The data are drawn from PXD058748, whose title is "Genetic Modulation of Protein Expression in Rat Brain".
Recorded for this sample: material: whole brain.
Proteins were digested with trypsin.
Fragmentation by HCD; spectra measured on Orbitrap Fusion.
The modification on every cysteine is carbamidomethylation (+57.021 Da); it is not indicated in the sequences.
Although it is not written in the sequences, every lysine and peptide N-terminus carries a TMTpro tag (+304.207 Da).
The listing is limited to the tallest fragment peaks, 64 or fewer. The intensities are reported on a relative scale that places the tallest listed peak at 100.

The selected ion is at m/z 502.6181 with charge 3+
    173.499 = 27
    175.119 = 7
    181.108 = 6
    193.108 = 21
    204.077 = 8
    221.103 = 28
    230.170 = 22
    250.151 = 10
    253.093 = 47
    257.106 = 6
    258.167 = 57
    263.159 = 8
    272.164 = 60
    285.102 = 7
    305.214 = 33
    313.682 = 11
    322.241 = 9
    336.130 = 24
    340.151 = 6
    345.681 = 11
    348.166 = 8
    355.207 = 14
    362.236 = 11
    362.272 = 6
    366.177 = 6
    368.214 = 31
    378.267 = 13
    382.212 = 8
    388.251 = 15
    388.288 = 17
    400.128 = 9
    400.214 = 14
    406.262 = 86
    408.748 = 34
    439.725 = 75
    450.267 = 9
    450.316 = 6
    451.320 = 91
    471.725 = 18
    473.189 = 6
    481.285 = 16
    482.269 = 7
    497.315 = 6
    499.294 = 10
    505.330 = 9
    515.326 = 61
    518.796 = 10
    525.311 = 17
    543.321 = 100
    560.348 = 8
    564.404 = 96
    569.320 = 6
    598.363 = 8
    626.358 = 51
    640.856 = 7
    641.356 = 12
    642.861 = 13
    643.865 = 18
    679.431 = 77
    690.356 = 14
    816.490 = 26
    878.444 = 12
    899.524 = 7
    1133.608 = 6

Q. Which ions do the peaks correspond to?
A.
- 253.093: int HD
- 257.106: int HM[+15.9949]-CO
- 263.159: b(2)-H2O 2+
- 272.164: b(2) 2+
- 285.102: int HM[+15.9949]
- 305.214: intact tag
- 345.681: b(3) 2+
- 366.177: int HDL
- 378.267: a(1)
- 400.128: int M[+15.9949]HD
- 406.262: b(1)
- 408.748: y(4) 2+
- 450.267: y(5)-CH4SO 2+
- 451.320: y(1)
- 471.725: b(5) 2+
- 481.285: precursor-CH4SO 3+
- 482.269: y(5) 2+
- 515.326: a(2)
- 525.311: b(2)-H2O
- 543.321: b(2)
- 564.404: y(2)
- 626.358: b(3)-CH4SO
- 679.431: y(3)
- 690.356: b(3)
- 816.490: y(4)
- 878.444: b(5)-CH4SO
- 899.524: y(5)-CH4SO

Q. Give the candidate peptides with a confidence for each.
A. THM[+15.9949]HDLK
ID confidence: 0.99

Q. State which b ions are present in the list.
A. b1, b2, b3 and b5.

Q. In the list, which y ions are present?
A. y1, y2, y3, y4 and y5.